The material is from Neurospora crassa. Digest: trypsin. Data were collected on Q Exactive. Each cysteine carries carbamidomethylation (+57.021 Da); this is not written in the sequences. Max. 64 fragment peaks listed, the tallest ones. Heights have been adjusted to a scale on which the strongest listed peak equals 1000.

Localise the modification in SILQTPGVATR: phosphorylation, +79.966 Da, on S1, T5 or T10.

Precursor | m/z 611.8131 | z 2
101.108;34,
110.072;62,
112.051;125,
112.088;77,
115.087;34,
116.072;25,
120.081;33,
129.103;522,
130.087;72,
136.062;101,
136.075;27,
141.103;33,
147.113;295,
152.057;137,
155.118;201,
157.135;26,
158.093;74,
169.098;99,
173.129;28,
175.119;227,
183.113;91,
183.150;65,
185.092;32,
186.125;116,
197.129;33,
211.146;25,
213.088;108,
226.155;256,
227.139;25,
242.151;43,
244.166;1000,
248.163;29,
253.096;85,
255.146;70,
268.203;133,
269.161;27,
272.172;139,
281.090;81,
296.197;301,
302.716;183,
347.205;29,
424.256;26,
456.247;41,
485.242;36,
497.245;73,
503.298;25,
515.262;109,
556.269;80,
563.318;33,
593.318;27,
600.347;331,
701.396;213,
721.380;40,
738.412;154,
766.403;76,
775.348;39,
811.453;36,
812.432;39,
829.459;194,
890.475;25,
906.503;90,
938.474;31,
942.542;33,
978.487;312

The peptide is S[+79.9663]ILQTPGVATR, with the modification on S1. Take b2+ at 281.090, y7+ at 701.396 and y8+ at 829.459: this evidence fits S1 and not T5. A modification at S1 accounts for y6+ at 600.347, y7+ at 701.396 and y8+ at 829.459, whereas one at T10 does not.

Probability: 99%
Identified fragments: [(112.088, "imm(R-NH3)"), (158.093, "y1-NH3+"), (175.119, "y1+"), (183.113, "b2-H3PO4+"), (253.096, "a2+"), (281.090, "b2+"), (296.197, "b3-H3PO4+"), (347.205, "y3+"), (424.256, "b4-H3PO4+"), (503.298, "y5+"), (600.347, "y6+"), (701.396, "y7+"), (811.453, "y8-H2O+"), (812.432, "y8-NH3+"), (829.459, "y8+"), (942.542, "y9+")]